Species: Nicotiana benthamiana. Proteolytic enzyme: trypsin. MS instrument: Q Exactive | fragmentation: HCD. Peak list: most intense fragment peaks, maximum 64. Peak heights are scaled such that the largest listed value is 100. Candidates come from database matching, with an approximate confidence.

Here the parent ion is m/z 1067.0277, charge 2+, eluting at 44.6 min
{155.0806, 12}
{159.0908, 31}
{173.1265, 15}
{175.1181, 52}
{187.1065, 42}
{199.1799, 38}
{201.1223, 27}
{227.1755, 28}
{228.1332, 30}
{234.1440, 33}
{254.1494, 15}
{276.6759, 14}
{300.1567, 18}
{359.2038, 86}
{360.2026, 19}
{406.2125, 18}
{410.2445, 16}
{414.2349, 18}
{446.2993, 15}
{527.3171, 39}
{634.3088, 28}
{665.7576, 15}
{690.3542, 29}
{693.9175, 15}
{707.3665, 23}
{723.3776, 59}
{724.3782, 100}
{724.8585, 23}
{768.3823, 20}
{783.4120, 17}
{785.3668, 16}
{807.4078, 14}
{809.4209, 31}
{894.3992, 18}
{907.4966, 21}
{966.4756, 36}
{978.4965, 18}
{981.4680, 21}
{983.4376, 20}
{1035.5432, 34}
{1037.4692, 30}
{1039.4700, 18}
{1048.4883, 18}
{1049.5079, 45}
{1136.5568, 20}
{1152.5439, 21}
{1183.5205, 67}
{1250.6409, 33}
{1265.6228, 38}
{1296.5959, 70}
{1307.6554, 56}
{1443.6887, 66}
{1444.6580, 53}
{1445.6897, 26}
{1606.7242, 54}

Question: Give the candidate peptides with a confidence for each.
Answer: SVLNLYFLDSGDYSTVPSR
Est. probability: 99%
Lower-ranked matches: none in contention

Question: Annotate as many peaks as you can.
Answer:
| m/z | ion |
|---|---|
| 175.1181 | y1 |
| 187.1065 | b2 |
| 359.2038 | y3 |
| 414.2349 | b4 |
| 527.3171 | b5 |
| 809.4209 | y7 |
| 981.4680 | y9 |
| 1183.5205 | y11 |
| 1296.5959 | y12 |
| 1443.6887 | y13 |
| 1606.7242 | y14 |

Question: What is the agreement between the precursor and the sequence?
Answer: Theoretical m/z 1067.0286; mass error -0.8 ppm.

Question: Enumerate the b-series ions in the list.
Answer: b2, b4 and b5.